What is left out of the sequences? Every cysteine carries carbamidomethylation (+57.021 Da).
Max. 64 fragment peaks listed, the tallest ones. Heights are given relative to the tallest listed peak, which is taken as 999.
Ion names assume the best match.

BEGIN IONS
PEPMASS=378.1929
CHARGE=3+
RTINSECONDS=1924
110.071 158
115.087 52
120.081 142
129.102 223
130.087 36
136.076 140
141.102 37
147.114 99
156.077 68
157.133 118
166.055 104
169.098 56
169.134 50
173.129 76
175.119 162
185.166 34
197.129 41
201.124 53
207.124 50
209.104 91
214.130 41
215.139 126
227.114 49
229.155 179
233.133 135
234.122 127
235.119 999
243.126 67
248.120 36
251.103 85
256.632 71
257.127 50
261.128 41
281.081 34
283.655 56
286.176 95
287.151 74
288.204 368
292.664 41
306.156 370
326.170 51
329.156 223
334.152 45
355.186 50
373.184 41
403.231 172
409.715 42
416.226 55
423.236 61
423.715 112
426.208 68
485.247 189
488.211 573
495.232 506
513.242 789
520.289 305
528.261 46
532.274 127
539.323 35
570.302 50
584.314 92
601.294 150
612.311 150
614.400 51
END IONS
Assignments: 175.119 -> y1 +R; 288.204 -> y2 +L; 403.231 -> y3 +D; 532.274 -> y4 +E; 373.184 -> b3 +SRE; 488.211 -> b4 +D; 601.294 -> b5 +L; 227.114 -> b2-NH3
Match: SREDLEDLR
Probability correct: 99%
Alternatives: none
PTMs: none
Molecular formula: C45H77N15O19
Calculated monoisotopic mass: 1131.5520 Da
Mass error: +4.3 ppm
Bonds covered: 6 of 8
Measured neutral mass: 1131.557 Da
Peptide ends: one end was not made by the enzyme
Stretches of unproven order: S1-E3

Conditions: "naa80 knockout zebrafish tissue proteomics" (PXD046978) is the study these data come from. Organism of origin: Danio rerio. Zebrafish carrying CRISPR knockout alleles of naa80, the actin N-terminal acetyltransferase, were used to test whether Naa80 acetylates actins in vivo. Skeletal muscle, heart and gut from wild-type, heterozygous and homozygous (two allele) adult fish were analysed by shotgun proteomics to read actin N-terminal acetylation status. The sample: material: gut; genotype: wild type. Protease: trypsin. Spectra were acquired by HCD fragmentation; the instrument was Orbitrap Exploris 480.